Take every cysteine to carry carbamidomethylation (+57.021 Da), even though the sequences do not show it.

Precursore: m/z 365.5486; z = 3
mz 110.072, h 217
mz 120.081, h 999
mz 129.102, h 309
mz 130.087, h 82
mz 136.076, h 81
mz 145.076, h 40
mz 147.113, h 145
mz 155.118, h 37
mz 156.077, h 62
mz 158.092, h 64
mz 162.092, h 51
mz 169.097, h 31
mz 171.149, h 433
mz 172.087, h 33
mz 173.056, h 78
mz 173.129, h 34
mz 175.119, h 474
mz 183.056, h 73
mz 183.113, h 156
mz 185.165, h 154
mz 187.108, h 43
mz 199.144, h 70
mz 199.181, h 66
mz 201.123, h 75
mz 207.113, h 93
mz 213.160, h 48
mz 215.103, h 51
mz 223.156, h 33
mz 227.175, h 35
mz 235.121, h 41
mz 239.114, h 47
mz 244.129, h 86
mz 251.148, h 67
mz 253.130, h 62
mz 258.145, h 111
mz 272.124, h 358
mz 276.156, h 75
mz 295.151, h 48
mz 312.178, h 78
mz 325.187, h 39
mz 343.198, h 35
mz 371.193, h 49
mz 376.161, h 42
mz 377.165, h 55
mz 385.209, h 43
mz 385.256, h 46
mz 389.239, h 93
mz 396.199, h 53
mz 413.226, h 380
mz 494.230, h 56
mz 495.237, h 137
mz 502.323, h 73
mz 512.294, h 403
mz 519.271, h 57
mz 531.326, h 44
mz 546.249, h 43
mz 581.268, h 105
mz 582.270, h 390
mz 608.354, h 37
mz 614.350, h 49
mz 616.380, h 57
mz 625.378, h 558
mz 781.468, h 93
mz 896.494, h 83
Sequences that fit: {"VVDGVLVTHR": "confident, 99%"}
PTMs: none | Elemental formula: C48H83N15O14 | Calculated monoisotopic mass: 1093.6244 Da | Mass error: -0.4 ppm | Bonds covered: 8 of 9 | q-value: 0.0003
Fragment assignments: immonium H (110.072), y1-NH3 (158.092), a2 (171.149), y1 (175.119), b2 (199.144), int. VDG (272.124), y2-NH3 (295.151), y2 (312.178), a4 (343.198), b4 (371.193), int. DGVL (385.209), y3-NH3 (396.199), y3 (413.226), y4 (512.294), y5-NH3 (608.354), y5 (625.378), y7 (781.468), y8 (896.494)

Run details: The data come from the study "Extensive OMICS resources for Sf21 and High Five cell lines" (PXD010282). The study's record names Spodoptera frugiperda and Trichoplusia ni. Recorded for this sample: strain: Sf21; material: cells; extract: tryptic peptides, high pH reversed-phase prefractionated; method: MaxQuant Andromeda peak list, HCD FTMS. The protease here was trypsin. Where isotope peaks gave a fragment's charge, it was converted to its singly charged m/z.